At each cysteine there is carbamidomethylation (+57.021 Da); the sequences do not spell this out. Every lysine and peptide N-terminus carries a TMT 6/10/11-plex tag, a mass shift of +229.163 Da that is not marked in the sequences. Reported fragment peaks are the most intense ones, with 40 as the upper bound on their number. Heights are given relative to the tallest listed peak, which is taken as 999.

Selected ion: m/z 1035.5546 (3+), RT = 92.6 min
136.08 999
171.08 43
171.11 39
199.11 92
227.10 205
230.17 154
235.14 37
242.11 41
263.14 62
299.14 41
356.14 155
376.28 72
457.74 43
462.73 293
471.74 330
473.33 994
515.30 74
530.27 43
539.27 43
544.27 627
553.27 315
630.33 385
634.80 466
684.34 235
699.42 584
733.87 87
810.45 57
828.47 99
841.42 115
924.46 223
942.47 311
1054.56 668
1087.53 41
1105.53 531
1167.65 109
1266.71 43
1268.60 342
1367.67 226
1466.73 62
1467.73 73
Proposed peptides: {"LGDDPNTYYVVATSLVIPEEPEPK": "confident, 99%"}
Modified residues: only the fixed ones
Calculated mass: 3103.6371 Da
Precursor mass error: +1.6 ppm
Intensity explained: 72%
Protein match: DNA damage-binding protein 1 (pic, Q9XYZ5)
Order not shown by the fragments: L1-D3, P5-N6, A12-L15, P18-E19, P21-E22
Ion assignments: 376.28 [y1], 473.33 [y2], 699.42 [y4], 828.47 [y5], 1054.56 [y7], 1167.65 [y8], 1266.71 [y9], 515.30 [b3], 630.33 [b4], 841.42 [b6], 942.47 [b7], 1105.53 [b8], 1268.60 [b9], 1367.67 [b10], 1466.73 [b11], 810.45 [y5-H2O], 924.46 [b7-H2O], 1087.53 [b8-H2O], 171.11 [int(VA)], 199.11 [int(PE-CO)], 227.10 [int(PE)], 235.14 [int(YV-CO)], 263.14 [int(YV)], 356.14 [int(PEE)], 136.08 [Y immonium], 230.17 [whole tag], 1467.73 [b11+i]

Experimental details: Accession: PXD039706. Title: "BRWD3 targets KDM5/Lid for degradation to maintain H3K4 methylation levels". Origin (species): Drosophila melanogaster. The study asks how the Cul4-DDB1 substrate receptor BRWD3 controls H3K4 methylation in Drosophila. Anti-HA immunoprecipitates from embryos expressing BRWD3-HA and from Oregon-R control embryos (three biological replicates each) were TMT-labelled, pooled and analysed together to find BRWD3 interactors. Digested with trypsin. Data were collected with HCD fragmentation on Orbitrap Fusion.